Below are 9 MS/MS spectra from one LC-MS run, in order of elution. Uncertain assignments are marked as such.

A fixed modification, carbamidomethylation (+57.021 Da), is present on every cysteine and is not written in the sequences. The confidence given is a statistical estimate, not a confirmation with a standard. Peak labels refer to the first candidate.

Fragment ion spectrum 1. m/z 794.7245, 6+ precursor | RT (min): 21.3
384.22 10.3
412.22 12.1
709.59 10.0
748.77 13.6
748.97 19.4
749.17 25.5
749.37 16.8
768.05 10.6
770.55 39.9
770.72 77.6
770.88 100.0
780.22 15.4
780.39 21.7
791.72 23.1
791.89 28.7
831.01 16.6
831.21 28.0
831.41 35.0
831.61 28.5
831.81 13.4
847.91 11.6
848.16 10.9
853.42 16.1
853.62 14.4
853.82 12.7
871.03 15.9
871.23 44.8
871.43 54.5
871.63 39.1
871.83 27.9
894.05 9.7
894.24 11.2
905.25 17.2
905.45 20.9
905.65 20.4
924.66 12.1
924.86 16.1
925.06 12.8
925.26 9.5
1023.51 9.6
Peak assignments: -
Interpretation: not identified

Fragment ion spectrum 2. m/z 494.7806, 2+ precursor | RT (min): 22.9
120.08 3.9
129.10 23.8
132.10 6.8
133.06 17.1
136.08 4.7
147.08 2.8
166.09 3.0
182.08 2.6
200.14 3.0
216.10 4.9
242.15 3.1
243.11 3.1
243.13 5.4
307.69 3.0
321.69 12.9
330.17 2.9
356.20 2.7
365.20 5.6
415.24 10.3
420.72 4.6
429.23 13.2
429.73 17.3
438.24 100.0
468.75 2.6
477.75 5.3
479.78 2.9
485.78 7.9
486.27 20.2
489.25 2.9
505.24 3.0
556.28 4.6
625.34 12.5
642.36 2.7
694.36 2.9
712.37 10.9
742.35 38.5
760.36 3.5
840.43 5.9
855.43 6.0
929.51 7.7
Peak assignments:
  132.10 y1 +L
  642.36 b5
  321.69 b5²⁺
  365.20 b6²⁺ +S
  429.23 b7²⁺ +Q
  242.15 y2-H2O
  243.13 y2-NH3
  330.17 y3-NH3
  625.34 b5-NH3
  712.37 b6-NH3
  356.20 b6-H2O²⁺
  840.43 b7-NH3
  420.72 b7-NH3²⁺
  485.78 prec-H2O²⁺
  486.27 prec-NH3²⁺
Interpretation: RRLSESQL 0.80; or other 0.20

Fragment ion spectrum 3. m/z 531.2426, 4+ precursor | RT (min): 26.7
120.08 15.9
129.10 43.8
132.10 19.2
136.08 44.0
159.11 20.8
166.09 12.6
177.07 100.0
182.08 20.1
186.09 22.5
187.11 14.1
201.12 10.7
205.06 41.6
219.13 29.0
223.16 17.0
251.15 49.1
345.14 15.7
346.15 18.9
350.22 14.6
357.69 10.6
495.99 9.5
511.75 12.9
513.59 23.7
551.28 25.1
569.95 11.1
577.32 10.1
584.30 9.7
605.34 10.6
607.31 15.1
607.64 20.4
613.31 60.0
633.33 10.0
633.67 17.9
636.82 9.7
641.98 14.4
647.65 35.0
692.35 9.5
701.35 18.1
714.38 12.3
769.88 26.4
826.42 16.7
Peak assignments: -
Interpretation: none found

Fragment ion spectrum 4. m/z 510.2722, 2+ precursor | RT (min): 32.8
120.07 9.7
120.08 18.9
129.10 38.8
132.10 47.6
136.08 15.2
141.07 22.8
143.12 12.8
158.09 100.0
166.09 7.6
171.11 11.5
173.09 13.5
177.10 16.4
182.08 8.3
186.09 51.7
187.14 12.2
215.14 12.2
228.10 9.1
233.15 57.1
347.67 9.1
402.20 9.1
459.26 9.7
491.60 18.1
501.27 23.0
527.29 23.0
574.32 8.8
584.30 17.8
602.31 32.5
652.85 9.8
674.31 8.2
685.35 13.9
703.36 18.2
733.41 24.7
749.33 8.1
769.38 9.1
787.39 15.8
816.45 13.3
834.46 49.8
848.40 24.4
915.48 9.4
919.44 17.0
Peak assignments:
  132.10 y1 +L
  233.15 y2 +T
  733.41 y7
  834.46 y8 +T
  186.09 b2 +NA
  674.31 b7
  787.39 b8 +L
  215.14 y2-H2O
  816.45 y8-H2O
  769.38 b8-H2O
  158.09 a2
  501.27 prec-H2O²⁺
  173.09 int(AT)
  402.20 int(TGKD)
Interpretation: NATGKDSLTL 0.98
Chemical formula: C42H74N12O17
Cleavages seen: 5 of 9
Order not fixed by the main ion series: N1-A2, G4-S7

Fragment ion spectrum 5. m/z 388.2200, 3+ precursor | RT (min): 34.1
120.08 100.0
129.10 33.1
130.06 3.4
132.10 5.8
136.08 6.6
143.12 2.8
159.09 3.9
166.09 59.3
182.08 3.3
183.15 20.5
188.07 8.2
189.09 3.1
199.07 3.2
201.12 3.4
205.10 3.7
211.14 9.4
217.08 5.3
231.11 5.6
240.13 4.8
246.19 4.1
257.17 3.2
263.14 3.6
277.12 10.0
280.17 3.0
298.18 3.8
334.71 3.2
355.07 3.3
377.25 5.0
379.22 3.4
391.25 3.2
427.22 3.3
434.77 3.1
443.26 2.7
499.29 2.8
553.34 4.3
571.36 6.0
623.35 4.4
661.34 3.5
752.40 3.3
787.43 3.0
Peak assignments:
  166.09 y1 +F
  571.36 b5
  334.71 b6²⁺ +P
  391.25 b7²⁺ +L
  434.77 b8²⁺ +S
  499.29 b9²⁺ +E
  277.12 y2-H2O
  240.13 b2-NH3
  120.08 b2-H2O²⁺
  553.34 b5-H2O
  183.15 int(PL-CO)
  189.09 int(SE-CO)
  199.07 int(SE-H2O)
  201.12 int(LS)
  211.14 int(PL)
  217.08 int(SE)
  280.17 int(PLS-H2O)
  298.18 int(PLS)
  427.22 int(PLSE)
  443.26 int(QSKV)
Interpretation: KQSKVPLSEF 0.95
Chemical formula: C53H87N13O16
Cleavages seen: 5 of 9
Order not fixed by the main ion series: K1-V5

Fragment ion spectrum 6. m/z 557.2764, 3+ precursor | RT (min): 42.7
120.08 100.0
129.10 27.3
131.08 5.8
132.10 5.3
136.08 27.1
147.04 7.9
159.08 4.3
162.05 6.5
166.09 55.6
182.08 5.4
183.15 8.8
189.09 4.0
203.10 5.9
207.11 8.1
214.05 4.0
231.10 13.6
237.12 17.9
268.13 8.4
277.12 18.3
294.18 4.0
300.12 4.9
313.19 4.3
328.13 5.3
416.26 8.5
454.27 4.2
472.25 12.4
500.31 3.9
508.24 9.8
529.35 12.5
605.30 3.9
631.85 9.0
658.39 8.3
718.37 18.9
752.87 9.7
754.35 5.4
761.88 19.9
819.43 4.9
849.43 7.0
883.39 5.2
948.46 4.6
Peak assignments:
  132.10 y1 +L
  416.26 y3 +QR
  529.35 y4 +L
  658.39 y5 +E
  718.37 y11²⁺
  761.88 y12²⁺ +S
  754.35 b6
  883.39 b7 +E
  752.87 y12-H2O²⁺
  207.11 a2
  277.12 int(FE)
  120.08 imm F
Interpretation: FSSRFEEEELQRL 0.99
Chemical formula: C73H112N20O25
Cleavages seen: 8 of 12
Order not fixed by the main ion series: S3-E6, Q11-R12

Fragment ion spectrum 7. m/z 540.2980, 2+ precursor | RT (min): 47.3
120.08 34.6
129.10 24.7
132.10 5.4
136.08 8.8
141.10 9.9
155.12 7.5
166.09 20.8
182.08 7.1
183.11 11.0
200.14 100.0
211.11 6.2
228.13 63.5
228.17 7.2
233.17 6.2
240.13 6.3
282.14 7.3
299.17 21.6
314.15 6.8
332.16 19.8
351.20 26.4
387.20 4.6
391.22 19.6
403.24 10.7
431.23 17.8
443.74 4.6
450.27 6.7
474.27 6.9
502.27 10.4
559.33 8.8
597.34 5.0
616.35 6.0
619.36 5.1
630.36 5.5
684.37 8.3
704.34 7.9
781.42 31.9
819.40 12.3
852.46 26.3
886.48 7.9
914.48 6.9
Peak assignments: -
Interpretation: not identified

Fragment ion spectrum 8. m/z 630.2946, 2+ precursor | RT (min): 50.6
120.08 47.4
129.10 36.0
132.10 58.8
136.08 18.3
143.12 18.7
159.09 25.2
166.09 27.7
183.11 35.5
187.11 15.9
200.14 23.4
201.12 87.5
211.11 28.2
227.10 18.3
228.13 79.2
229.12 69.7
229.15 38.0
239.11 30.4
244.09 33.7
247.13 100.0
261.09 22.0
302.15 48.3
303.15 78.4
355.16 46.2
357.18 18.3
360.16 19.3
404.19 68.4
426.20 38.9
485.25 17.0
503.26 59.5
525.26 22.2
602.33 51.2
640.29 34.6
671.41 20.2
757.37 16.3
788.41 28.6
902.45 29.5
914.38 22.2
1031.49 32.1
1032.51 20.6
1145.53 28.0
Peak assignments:
  132.10 y1 +L
  247.13 y2 +D
  229.12 b2 +DL
  360.16 b3 +M
  914.38 b8
  211.11 b2-H2O
  201.12 a2
  355.16 int(PEQ)
  426.20 int(PEQA)
  525.26 int(PEQAV)
  640.29 int(PEQAVD)
Interpretation: DLMEPEQAVDL 0.95
Chemical formula: C53H86N12O21S
Cleavages seen: 5 of 10
Order not fixed by the main ion series: D1-L2, E4-A8

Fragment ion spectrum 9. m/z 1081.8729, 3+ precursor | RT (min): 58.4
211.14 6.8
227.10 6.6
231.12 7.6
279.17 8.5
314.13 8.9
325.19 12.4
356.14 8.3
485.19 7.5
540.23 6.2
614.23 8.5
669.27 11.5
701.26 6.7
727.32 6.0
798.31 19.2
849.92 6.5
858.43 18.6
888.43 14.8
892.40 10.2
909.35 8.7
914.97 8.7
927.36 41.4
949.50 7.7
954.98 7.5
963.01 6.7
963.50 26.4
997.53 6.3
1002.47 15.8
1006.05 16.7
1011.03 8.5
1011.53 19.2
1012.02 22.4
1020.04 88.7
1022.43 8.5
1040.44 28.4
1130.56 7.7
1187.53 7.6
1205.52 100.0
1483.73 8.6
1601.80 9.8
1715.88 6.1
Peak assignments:
  279.17 y2 +LF
  892.40 y7
  1205.52 y10 +PES
  231.12 b2 +VM
  888.43 b8
  1002.47 b9 +N
  1130.56 b10 +K
  1601.80 b15
  1715.88 b16 +N
  858.43 b16²⁺
  963.50 b18²⁺ +PL
  1020.04 b19²⁺ +I
  1187.53 y10-H2O
  849.92 b16-NH3²⁺
  954.98 b18-NH3²⁺
  1011.03 b19-H2O²⁺
  1011.53 b19-NH3²⁺
  211.14 int(PL)
  227.10 int(PE)
  314.13 int(PES)
  325.19 int(NPL)
  356.14 int(PEE)
  485.19 int(PEEE)
  614.23 int(PEEEE)
  669.27 int(PESPEE)
  727.32 int(PEEEEL)
Interpretation: VMVARDSENKGPAFVNPLIPESPEEEELF 0.90
Chemical formula: C144H223N35O48S
Cleavages seen: 10 of 28
Order not fixed by the main ion series: V1-M2, V3-E8, G11-V15, P17-L18, P20-S22, P23-E27, L28-F29

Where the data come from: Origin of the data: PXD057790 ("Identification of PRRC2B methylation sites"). Sample from Homo sapiens. The study asks whether arginines in the RG-rich regions of the human RNA-binding protein PRRC2B are methylated. HA-tagged PRRC2B was immunoprecipitated from transfected HEK 293T cells, digested with chymotrypsin and analysed by LC-MS/MS to map methylated arginines. The sample: strain: HEK 293T; extract: chymotrypsin digest. Proteins were cut into peptides with chymotrypsin. Fragment spectra were generated by HCD and measured on Q Exactive.